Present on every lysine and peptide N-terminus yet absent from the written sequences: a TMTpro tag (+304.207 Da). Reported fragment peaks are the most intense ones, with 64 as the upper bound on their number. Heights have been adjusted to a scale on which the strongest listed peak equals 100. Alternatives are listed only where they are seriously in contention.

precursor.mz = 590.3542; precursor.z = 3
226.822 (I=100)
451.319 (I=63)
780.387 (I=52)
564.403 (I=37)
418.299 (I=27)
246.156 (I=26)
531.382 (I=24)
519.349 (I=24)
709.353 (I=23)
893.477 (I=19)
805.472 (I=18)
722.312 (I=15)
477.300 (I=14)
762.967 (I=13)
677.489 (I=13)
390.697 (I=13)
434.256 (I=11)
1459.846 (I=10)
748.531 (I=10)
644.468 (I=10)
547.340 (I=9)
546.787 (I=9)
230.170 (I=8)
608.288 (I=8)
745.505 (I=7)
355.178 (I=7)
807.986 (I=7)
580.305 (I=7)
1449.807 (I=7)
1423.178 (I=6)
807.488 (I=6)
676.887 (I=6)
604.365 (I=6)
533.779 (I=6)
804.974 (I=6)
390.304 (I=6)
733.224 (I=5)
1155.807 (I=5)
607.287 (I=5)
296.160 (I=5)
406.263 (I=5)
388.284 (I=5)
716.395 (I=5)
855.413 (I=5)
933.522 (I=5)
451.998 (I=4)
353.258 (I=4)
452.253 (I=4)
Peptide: M(ox)GAEAIQALLK
Probability: 0.99
Mods: oxidation on M1; Precursor error: -0.3 ppm; Matched intensity: 34%; Backbone bonds with an ion: 9 of 10; Neutral mass: 1768.041 Da; Order not shown by the fragments: G2-A3
Assigned peaks: 451.319 y1; 452.253 b1; 564.403 y2; 580.305 b3; 677.489 y3; 709.353 b4; 716.395 b5-CH4SO; 748.531 y4; 780.387 b5; 893.477 b6

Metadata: Protein cleavage by trypsin. Instrument | Orbitrap Fusion Lumos.